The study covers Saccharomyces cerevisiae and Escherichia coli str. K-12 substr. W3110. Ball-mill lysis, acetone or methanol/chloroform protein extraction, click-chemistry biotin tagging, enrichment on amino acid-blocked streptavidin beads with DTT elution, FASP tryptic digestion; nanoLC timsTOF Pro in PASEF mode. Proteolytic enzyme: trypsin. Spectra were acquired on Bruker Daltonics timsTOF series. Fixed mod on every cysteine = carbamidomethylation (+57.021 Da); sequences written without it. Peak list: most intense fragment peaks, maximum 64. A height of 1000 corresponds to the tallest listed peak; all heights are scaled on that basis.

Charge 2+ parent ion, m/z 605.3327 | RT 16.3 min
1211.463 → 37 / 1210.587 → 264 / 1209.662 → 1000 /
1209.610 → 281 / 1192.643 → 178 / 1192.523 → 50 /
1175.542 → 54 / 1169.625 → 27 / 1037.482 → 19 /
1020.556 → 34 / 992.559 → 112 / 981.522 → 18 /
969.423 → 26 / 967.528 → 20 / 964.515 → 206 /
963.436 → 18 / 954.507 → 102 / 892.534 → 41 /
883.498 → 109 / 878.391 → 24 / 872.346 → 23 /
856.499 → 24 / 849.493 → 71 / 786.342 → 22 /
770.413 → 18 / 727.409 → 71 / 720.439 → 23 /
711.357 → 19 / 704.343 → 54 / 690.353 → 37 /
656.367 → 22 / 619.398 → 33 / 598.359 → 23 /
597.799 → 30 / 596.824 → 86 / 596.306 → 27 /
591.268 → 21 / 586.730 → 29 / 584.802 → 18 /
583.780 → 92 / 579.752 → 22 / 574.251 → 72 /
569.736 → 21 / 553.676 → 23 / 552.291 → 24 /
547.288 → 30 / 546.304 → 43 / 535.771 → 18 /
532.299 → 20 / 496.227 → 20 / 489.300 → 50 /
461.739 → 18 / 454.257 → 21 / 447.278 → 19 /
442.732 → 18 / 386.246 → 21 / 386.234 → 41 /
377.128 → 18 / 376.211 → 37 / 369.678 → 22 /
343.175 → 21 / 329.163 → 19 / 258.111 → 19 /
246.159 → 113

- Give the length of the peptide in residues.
  Residues: 10.

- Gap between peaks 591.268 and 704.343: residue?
  For a gap of 113.075, the match is leucine or isoleucine (L/I), with residue mass 113.084.

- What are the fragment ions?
  246.159 is y(2), 376.211 is b(3)-NH3, 489.300 is b(4)-NH3, 547.288 is y(9)-NH3++, 574.251 is y(5)-NH3, 591.268 is y(5), 596.824 is parent-NH3++, 619.398 is b(5), 704.343 is y(6), 720.439 is b(6), 849.493 is b(7), 954.507 is y(8), 964.515 is b(8), 1209.662 is parent

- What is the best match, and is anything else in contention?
  1. VRHILTEN(deam)AR 0.99